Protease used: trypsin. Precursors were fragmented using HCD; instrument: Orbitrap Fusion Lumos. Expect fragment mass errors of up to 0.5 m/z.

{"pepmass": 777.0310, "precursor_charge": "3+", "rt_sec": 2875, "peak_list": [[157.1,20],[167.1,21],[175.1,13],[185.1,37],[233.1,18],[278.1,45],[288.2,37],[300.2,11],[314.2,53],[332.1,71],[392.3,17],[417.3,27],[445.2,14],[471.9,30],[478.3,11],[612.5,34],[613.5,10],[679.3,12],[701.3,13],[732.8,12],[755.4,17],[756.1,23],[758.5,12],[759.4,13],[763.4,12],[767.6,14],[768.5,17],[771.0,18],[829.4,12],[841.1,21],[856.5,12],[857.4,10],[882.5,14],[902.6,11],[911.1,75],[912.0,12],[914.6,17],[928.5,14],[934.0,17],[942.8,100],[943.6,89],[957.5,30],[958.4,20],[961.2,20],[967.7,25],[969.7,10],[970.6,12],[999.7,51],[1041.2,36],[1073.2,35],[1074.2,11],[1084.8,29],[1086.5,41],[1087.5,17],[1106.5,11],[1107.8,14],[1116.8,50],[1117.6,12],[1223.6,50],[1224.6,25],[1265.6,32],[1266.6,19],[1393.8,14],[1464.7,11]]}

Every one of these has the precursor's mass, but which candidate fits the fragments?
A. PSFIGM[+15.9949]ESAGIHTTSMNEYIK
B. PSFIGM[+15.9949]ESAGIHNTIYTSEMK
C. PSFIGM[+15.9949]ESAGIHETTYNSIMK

Answer: C
Tally of matched b and y ions: 16 for A, 19 for B and 22 for C.

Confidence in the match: 99%
Annotation:
- 157.1: a2
- 167.1: b2-18
- 185.1: b2
- 278.1: y2
- 314.2: b3-18
- 332.1: b3
- 417.3: a4
- 445.2: b4
- 478.3: y4
- 612.5: y10(2+)
- 732.8: y13(2+)
- 755.4: y6
- 841.1: y15(2+)
- 856.5: y7
- 914.6: y16(2+)
- 934.0: y17-18(2+)
- 942.8: y17(2+)
- 957.5: y8
- 958.4: y8 M+1
- 961.2: b18-18(2+)
- 999.7: y18(2+)
- 1073.2: y19(2+)
- 1086.5: y9
- 1087.5: y9 M+1
- 1106.5: b11
- 1116.8: y20(2+)
- 1223.6: y10
- 1224.6: y10 M+1
- 1393.8: y12
- 1464.7: y13